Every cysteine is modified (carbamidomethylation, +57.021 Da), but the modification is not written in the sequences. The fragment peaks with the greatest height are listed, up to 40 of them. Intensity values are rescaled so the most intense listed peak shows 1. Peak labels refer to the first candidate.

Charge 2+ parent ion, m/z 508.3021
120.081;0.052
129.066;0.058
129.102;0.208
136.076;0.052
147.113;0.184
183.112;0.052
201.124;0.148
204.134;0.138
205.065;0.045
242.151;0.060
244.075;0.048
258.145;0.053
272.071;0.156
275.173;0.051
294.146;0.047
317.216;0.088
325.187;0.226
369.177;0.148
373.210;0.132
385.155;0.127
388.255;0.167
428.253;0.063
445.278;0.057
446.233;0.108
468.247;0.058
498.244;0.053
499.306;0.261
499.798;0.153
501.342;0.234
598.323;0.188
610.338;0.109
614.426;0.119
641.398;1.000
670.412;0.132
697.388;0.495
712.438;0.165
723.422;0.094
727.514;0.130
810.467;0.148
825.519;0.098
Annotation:
y1-18	129.102
y1	147.113
y2-17	258.145
b2-17	272.071
y2	275.173
b3-17	385.155
y3	388.255
b4-17	498.244
p-18^2	499.306
p-17^2	499.798
y4	501.342
b5-18	610.338
y5	614.426
b6-18	723.422
y6	727.514
Rank 1: QCLILLQK
Conf.: 99%
Formula: C45H82N12O12S
Share of listed intensity explained: 36%
Bond coverage: 6 of 7
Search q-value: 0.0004
Source protein: Myosin heavy chain 95F isoform X1 (LOC113500466, A0A7E5W9C5)
Location: 812-819

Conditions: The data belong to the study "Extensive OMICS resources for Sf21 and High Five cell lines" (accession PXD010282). Organisms in this study: Spodoptera frugiperda and Trichoplusia ni. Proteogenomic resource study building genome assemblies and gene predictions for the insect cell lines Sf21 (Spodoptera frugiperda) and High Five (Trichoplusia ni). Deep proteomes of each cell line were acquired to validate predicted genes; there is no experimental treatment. Experimental condition: strain: High Five; material: cells; extract: tryptic peptides, high pH reversed-phase prefractionated; method: MaxQuant Andromeda peak list, HCD FTMS. Digested with trypsin. Peaks come from MaxQuant's processed lists, in which most multiply charged fragments are given as 1+.